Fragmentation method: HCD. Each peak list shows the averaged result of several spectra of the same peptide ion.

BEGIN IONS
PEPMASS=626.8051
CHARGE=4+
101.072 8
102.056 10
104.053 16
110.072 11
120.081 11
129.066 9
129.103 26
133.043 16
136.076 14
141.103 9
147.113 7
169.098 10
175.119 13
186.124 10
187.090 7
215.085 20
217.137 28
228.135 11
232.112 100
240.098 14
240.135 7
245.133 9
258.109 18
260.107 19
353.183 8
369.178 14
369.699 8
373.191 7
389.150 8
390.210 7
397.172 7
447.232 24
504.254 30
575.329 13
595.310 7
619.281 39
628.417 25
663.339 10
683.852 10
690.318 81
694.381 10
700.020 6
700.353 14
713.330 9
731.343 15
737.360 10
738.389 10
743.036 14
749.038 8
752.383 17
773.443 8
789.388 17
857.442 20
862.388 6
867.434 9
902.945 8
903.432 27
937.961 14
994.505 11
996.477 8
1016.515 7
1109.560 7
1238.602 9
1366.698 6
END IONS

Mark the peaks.
175.119 = y1, 447.232 = y4, 575.329 = y5, 738.389 = y6, 369.699 = y6^2, 867.434 = y7, 996.477 = y8, 1109.560 = y9, 1238.602 = y10, 1366.698 = y11, 683.852 = y11^2, 752.383 = y12^2, 937.961 = y15^2, 994.505 = y16^2, 663.339 = y16^3, 749.038 = y18^3, 260.107 = b2, 389.150 = b3, 133.043 = a1, 232.112 = a2, 101.072 = immonium Q, 102.056 = immonium E, 110.072 = immonium H, 136.076 = immonium Y

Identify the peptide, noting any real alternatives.
C(cam)VEQLANWHKELEEYKNASR
Conf.: high, 99%